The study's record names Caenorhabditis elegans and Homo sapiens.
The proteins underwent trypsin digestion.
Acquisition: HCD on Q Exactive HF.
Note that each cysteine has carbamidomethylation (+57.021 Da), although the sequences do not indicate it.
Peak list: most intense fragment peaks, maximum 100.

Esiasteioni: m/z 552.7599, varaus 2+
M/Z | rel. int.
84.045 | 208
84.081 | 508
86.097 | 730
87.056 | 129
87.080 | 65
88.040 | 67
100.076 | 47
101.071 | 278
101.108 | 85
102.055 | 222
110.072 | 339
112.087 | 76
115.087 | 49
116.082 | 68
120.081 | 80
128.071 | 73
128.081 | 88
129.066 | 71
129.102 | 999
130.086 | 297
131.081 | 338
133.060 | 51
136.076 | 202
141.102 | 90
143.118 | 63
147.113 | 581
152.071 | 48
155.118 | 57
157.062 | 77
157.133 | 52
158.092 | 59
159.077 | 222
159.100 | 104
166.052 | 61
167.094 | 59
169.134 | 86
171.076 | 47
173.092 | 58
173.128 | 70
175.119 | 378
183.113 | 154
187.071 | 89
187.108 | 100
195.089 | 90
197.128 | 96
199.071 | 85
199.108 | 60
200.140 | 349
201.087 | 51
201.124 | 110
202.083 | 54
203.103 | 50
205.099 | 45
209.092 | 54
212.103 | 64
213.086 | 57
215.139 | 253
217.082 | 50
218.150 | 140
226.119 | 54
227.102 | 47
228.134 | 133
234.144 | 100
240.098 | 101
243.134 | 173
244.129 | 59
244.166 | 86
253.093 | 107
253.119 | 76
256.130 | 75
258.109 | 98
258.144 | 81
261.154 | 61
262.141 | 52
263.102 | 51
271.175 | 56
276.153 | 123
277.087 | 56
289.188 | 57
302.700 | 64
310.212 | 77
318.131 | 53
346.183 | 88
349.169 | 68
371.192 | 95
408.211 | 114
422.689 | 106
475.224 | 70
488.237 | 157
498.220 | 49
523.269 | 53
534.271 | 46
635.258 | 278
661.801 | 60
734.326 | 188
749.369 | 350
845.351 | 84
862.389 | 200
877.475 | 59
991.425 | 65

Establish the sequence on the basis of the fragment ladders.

Precursor m/z = 552.7599, charge = 2+, neutral mass = 1103.505 Da.

y ladder, starting at 19.018 for water plus a proton, read from the C-terminus:
y1 175.119: +156.101 = R
y3 346.183: +171.064 = maybe G + N; order not shown
y4 475.224: +129.041 = E
y5 635.258: +160.034 = C(+57.02)
y6 734.326: +99.068 = V
y7 862.389: +128.063 = Q
y8 991.425: +129.036 = E
From: last y ion; to: whole peptide (MH+); difference: 113.09 = L/I

b series (read from the N-terminus; start 1.007, a proton):
b2 243.134: +242.127 = maybe E + L/I, or K + N; order not shown
b3 371.192: +128.058 = Q

From these steps alone: LEQVCE[gap 171.064]R. L = Leu or Ile.

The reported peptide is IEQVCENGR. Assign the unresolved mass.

NG weighs 171.064, for the gap of 171.064.
Its calculated mass is 1103.503 Da, and the precursor gives 1103.505.

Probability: 0.99
Annotated peaks: 84.045 is immonium E-H2O, 86.097 is immonium L/I, 87.056 is immonium N, 101.071 is immonium Q, 102.055 is immonium E, 112.087 is immonium R-NH3, 158.092 is y1-NH3, 175.119 is y1, 215.139 is a2, 243.134 is b2, 318.131 is y5++, 346.183 is y3, 371.192 is b3, 422.689 is y7-H2O++, 475.224 is y4, 635.258 is y5, 734.326 is y6, 845.351 is y7-NH3, 862.389 is y7, 991.425 is y8